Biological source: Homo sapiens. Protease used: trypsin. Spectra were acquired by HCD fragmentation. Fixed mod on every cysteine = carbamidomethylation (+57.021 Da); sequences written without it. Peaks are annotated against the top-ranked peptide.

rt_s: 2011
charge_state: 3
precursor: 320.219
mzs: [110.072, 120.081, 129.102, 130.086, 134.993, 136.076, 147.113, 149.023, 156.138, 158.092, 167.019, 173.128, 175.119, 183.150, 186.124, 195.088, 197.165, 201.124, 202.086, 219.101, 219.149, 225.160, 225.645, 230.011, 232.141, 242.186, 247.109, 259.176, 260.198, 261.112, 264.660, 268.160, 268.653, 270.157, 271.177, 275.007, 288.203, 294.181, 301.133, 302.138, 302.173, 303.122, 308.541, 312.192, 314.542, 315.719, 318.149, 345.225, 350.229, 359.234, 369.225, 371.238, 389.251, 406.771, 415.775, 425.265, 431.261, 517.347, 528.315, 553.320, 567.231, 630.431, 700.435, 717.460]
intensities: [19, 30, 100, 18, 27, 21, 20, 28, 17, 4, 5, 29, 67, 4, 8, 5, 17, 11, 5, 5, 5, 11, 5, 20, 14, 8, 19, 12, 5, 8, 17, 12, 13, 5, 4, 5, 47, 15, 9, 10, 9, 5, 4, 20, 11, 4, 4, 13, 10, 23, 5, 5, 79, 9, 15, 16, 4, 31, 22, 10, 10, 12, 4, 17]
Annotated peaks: {"y(1)-NH3": 158.092, "y(1)": 175.119, "y(3)-H2O²⁺": 186.124, "b(2)-NH3": 225.160, "b(2)": 242.186, "y(4)²⁺": 259.176, "y(2)-NH3": 271.177, "y(2)": 288.203, "b(3)-NH3": 312.192, "prec-NH3³⁺": 314.542, "y(5)²⁺": 315.719, "y(6)-H2O²⁺": 350.229, "y(6)²⁺": 359.234, "y(3)-H2O": 371.238, "y(3)": 389.251, "y(7)-H2O²⁺": 406.771, "y(7)²⁺": 415.775, "y(4)": 517.347, "y(5)": 630.431, "y(6)-NH3": 700.435, "y(6)": 717.460}
Possible identities:
- KISLKTLR [99%]
PTMs: none
Intensity explained: 39%
Backbone bonds with an ion: 7 of 7
Observed mass: 957.635 Da